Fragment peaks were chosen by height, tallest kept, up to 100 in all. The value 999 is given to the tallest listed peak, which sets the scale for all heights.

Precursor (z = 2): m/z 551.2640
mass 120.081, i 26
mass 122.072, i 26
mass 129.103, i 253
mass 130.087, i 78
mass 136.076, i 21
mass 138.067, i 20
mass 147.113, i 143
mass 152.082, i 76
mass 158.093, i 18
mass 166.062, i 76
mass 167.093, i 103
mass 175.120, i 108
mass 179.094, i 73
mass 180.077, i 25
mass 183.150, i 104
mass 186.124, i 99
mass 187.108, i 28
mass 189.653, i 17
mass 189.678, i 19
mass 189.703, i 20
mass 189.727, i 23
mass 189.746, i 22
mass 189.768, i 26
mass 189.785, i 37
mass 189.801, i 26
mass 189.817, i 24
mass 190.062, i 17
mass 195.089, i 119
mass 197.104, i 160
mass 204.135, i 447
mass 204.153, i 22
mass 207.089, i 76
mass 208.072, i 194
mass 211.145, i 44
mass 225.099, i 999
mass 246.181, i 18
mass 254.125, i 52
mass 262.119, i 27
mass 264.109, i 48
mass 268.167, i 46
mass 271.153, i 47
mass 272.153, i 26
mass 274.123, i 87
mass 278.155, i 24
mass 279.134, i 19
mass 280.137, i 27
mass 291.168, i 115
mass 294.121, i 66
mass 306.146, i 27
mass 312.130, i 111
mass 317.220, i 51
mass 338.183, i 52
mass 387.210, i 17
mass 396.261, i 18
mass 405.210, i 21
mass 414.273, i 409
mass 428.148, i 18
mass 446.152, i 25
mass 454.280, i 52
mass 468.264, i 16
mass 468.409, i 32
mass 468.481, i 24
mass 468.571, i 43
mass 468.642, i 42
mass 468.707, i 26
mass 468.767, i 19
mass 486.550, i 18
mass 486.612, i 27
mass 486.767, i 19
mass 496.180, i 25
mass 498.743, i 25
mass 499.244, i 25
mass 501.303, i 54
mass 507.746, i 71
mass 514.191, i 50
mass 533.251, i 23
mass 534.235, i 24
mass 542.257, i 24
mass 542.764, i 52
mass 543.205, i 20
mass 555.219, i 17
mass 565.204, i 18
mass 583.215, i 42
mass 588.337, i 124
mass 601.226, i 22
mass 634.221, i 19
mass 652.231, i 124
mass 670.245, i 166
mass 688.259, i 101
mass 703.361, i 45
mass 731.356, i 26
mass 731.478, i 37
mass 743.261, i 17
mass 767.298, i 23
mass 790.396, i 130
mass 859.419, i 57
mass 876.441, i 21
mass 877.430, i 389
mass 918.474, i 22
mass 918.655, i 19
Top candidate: SHSSN[+0.9840]SSPIGK 99%
Chemical formula: C44H72N14O19
Error: +3.3 ppm
Backbone bonds with an ion: 10 of 10
Source protein: Telomere-associated protein RIF1 (RIF1, Q5UIP0)
Location: 2228-2238
Neutral mass: 1100.513 Da
Stretches of unproven order: none
Peaks accounted for: y(1)-H2O (129.103); y(1)-NH3 (130.087); y(1) (147.113); int PI-CO (183.150); y(2)-H2O (186.124); y(2)-NH3 (187.108); a(2) (197.104); y(2) (204.135); b(2)-H2O (207.089); int PI (211.145); b(2) (225.099); int PIG (268.167); b(3)-H2O (294.121); b(3) (312.130); y(3) (317.220); y(4)-H2O (396.261); y(4) (414.273); b(5)-H2O (496.180); y(10)-H2O++ (498.743); y(10)-H2O++ 13C (499.244); y(5) (501.303); y(10)++ (507.746); b(5) (514.191); p-H2O++ (542.257); b(6)-H2O (583.215); y(6) (588.337); b(6) (601.226); b(7)-H2O (670.245); b(7) (688.259); y(7) (703.361); b(8)-H2O (767.298); y(8) (790.396); y(9)-H2O (859.419); y(9) (877.430)

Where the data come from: Sample source (organism): Homo sapiens. Sample details: strain: HEK293T; material: cells; genotype: SFB tag knock-in at endogenous RIF1 N-terminus; treatment: bait: SFB-RIF1; extract: chromatin fraction, tandem affinity purification. The proteins were cleaved with trypsin. Fragmentation was carried out by HCD, with Q Exactive HF as the instrument.